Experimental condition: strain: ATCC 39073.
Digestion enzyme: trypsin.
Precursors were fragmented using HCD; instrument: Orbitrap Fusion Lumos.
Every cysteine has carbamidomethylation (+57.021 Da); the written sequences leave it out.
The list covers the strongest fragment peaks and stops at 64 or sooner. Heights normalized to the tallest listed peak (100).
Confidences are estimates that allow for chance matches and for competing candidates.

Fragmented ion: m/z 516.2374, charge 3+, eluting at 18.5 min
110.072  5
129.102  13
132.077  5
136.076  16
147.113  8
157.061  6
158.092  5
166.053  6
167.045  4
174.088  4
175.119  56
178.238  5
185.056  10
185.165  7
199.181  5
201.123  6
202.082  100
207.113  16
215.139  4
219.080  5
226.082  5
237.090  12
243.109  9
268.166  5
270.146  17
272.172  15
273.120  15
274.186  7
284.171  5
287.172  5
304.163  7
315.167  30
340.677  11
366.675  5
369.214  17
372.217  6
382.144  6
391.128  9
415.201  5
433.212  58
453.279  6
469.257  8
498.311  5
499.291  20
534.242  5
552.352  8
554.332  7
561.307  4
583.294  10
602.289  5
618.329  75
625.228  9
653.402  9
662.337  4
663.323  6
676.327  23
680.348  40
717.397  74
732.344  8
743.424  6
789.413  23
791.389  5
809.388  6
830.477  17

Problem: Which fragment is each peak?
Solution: y1 +K (147.113), y2 +H (284.171), y6 (583.294), y7 +P (680.348), y7++ (340.677), y8 +E (809.388), b3 +AYM(+15.99) (382.144), b6 +AGD (625.228), y1-H2O (129.102), y7-NH3 (663.323), a2 (207.113), immonium H (110.072), immonium Y (136.076)

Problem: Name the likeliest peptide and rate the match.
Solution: AYM(+15.99)AGDIEPNGGAHK (confidence 99%)